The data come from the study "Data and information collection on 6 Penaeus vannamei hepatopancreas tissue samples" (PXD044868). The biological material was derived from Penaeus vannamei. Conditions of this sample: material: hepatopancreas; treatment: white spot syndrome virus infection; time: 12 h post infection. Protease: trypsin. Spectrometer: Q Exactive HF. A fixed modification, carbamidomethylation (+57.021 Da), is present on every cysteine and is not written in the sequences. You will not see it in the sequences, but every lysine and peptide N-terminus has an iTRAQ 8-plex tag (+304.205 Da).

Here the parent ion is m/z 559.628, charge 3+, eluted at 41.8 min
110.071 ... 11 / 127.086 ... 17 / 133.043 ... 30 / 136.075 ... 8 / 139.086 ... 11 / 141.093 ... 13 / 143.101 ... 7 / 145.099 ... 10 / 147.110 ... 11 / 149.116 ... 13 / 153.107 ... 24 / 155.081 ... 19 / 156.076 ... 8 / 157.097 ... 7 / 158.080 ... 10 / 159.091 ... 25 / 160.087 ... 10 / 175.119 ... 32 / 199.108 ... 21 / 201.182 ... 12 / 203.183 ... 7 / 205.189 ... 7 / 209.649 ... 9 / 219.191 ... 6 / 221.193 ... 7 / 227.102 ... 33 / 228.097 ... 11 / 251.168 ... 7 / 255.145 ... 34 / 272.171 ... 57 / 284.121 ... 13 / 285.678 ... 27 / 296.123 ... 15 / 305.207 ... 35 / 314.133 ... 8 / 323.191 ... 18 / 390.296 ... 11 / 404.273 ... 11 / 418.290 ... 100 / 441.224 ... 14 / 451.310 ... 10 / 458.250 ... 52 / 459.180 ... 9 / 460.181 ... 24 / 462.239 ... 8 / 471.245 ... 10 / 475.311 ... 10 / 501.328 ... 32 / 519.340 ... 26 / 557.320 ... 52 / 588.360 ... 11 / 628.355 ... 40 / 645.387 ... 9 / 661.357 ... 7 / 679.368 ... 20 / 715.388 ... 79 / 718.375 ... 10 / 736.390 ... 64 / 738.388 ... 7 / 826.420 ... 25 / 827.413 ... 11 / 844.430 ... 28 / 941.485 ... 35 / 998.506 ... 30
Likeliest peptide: LTCGPESAVWPR
How sure: confident
Not ruled out: none in contention
Calculated monoisotopic mass: 1675.8659 Da; Neutral mass: 1675.862 Da; Residues the ladder does not order: none
Fragment ions:
127.086: internal GP-CO
133.043: imm C(cam)
155.081: internal GP
159.091: imm W
175.119: y1
199.108: internal PE-CO
227.102: internal PE
255.145: y2-NH3
272.171: y2
284.121: internal GPE
296.123: internal PES-H2O
314.133: internal PES
390.296: a1
418.290: b1
441.224: y3-NH3
458.250: y3
462.239: y8-H2O(2+)
471.245: y8(2+)
501.328: b2-H2O
519.340: b2
557.320: y4
628.355: y5
661.357: b3-H2O
679.368: b3
715.388: y6
718.375: b4-H2O
736.390: b4
826.420: y7-H2O
827.413: y7-NH3
844.430: y7
941.485: y8
998.506: y9